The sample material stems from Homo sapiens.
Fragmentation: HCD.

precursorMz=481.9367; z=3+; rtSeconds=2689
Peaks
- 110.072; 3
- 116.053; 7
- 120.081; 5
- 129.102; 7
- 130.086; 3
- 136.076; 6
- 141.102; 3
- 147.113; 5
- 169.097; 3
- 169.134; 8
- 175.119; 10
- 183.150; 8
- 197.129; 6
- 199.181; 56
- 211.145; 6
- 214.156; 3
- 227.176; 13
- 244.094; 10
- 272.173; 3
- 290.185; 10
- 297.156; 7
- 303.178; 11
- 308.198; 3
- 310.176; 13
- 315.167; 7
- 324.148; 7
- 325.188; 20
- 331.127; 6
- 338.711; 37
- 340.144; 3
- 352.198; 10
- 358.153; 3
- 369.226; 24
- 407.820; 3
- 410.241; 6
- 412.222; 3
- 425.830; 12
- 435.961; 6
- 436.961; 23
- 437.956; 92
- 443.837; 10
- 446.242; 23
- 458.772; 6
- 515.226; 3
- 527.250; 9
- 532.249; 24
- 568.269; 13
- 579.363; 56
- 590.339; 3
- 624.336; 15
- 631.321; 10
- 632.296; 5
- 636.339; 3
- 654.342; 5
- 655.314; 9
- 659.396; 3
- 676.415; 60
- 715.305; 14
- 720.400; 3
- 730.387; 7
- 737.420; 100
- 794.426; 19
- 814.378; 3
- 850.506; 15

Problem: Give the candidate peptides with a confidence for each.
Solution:
* NESPVQLPPLPPR, firm, 99%

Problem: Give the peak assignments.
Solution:
ion	m/z
y6	676.42
y5	579.36
y6++	338.71
y3	369.23
internal-PVQ	325.19
b2	244.09
y3-NH3	352.20
y5++	290.19
y1	175.12
b5	527.25
b3	331.13
internal-LPP	308.20
internal-SPVQ	412.22
y6-NH3	659.40
y2	272.17

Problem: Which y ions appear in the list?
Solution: y1, y2, y3, y5 and y6.

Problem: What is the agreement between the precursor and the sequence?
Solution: +0.1 ppm, based on a calculated m/z of 481.9367.